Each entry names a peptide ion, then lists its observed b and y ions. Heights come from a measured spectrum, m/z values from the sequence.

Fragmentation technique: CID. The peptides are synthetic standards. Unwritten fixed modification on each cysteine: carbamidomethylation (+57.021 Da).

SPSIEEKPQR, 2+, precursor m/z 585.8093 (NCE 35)
(385.208 3) b_4; (393.709 1) y_6++; (400.230 15) y_3
(450.251 2) y_7++; (498.753 100) b_9++; (514.251 2) b_5
(528.325 11) y_4; (542.293 4) y_9++; (643.293 2) b_6
(657.368 11) y_5; (786.410 13) y_6; (899.495 3) y_7
(996.500 4) b_9

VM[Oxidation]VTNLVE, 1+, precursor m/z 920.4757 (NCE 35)
(346.180 3) b_3; (447.227 3) b_4; (474.256 2) y_4
(561.270 6) b_5; (575.304 10) y_5; (674.372 67) y_6
(773.423 100) b_7; (821.407 2) y_7

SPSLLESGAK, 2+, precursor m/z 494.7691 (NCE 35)
(147.113 2) y_1; (185.092 28) b_2; (218.150 1) y_2
(272.124 7) b_3; (275.171 6) y_3; (302.669 2) y_6++
(362.203 21) y_4; (385.208 14) b_4; (402.727 14) y_8++
(451.253 55) y_9++; (604.330 100) y_6; (627.335 10) b_6
(714.367 2) b_7; (717.414 24) y_7; (771.388 1) b_8
(804.446 60) y_8; (842.425 5) b_9; (901.499 3) y_9

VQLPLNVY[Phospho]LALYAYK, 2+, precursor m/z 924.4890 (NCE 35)
(310.176 2) y_2; (341.218 11) b_3; (381.213 4) y_3
(438.271 2) b_4; (542.759 1) y_8++; (544.277 11) y_4
(551.355 6) b_5; (592.294 1) y_9++; (657.361 13) y_5
(665.398 5) b_6; (705.857 9) y_11++; (728.398 2) y_6
(754.383 77) y_12++; (764.466 12) b_7; (810.925 100) y_13++
(841.482 9) y_7; (874.955 36) y_14++; (1007.496 2) b_8
(1084.511 22) y_8; (1120.580 9) b_9; (1183.580 13) y_9
(1191.617 8) b_10; (1297.623 21) y_10; (1304.701 11) b_11
(1410.707 6) y_11; (1467.765 7) b_12; (1507.760 64) y_12
(1538.802 4) b_13; (1620.844 8) y_13; (1701.865 6) b_14

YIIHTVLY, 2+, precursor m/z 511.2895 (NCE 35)
(182.081 43) y_1; (277.155 6) b_2; (295.165 33) y_2
(364.211 4) b_6++; (390.239 1) b_3; (420.753 17) b_7++
(429.758 2) y_7++; (495.281 2) y_4; (527.298 2) b_4
(628.345 1) b_5; (632.340 2) y_5; (727.414 40) b_6
(745.424 18) y_6; (840.498 100) b_7

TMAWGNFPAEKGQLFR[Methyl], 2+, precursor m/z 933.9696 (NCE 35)
(304.133 1) b_3; (336.203 2) y_2; (449.287 2) y_3
(490.212 1) b_4; (530.301 5) y_9++; (547.233 2) b_5
(577.346 3) y_4; (617.290 2) b_11++; (634.367 18) y_5
(661.276 3) b_6; (689.367 11) y_12++; (762.462 17) y_6
(782.407 35) y_13++; (808.345 9) b_7; (817.926 32) y_14++
(883.446 1) y_15++; (891.505 8) y_7; (905.397 4) b_8
(962.542 4) y_8; (1059.595 100) y_9; (1105.477 2) b_10
(1206.663 23) y_10; (1290.594 1) b_12; (1320.706 9) y_11
(1377.727 23) y_12; (1418.652 2) b_13; (1563.807 3) y_13
(1634.844 2) y_14; (1678.805 3) b_15

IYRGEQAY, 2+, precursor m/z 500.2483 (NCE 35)
(182.081 52) y_1; (253.118 30) y_2; (277.155 4) b_2
(310.164 2) b_5++; (374.193 7) b_6++; (381.177 6) y_3
(409.711 54) b_7++; (433.256 12) b_3; (443.706 2) y_7++
(567.241 4) y_5; (619.320 16) b_5; (723.342 17) y_6
(747.378 54) b_6; (818.416 100) b_7; (886.405 4) y_7

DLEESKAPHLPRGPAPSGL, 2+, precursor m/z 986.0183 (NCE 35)
(358.161 1) b_3; (373.208 2) y_4; (487.203 3) b_4
(574.235 4) b_5; (598.320 2) y_7; (599.838 2) y_12++
(635.357 1) y_13++; (699.404 3) y_14++; (702.330 4) b_6
(742.920 12) y_15++; (754.421 2) y_8; (773.368 22) b_7
(799.918 6) b_15++; (807.442 6) y_16++; (848.444 1) b_16++
(851.473 68) y_9; (870.420 1) b_8; (871.963 4) y_17++
(891.960 2) b_17++; (920.471 5) b_18++; (928.505 26) y_18++
(964.557 14) y_10; (1007.479 4) b_9; (1101.616 5) y_11
(1120.563 33) b_10; (1198.669 100) y_12; (1269.706 30) y_13
(1373.717 2) b_12; (1397.801 2) y_14; (1430.739 1) b_13
(1484.833 2) y_15; (1598.828 2) b_15

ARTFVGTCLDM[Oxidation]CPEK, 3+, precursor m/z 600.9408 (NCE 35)
(228.146 1) b_2; (276.155 2) y_2; (288.169 1) b_5++
(340.641 3) y_5++; (367.203 11) b_7++; (373.208 29) y_3
(398.154 18) y_6++; (447.219 12) b_8++; (454.696 29) y_7++
(476.262 4) b_4; (503.761 36) b_9++; (533.239 22) y_4
(534.712 28) y_8++; (561.274 22) b_10++; (575.330 22) b_5
(585.235 14) y_9++; (613.746 10) y_10++; (632.352 7) b_6
(634.792 26) b_11++; (663.280 3) y_11++; (680.274 20) y_5
(714.807 32) b_12++; (733.399 18) b_7; (736.815 3) y_12++
(763.333 3) b_13++; (787.338 3) y_13++; (795.301 100) y_6
(827.855 69) b_14++; (893.430 14) b_8; (908.385 39) y_7
(1006.514 7) b_9; (1068.416 8) y_8; (1121.541 1) b_10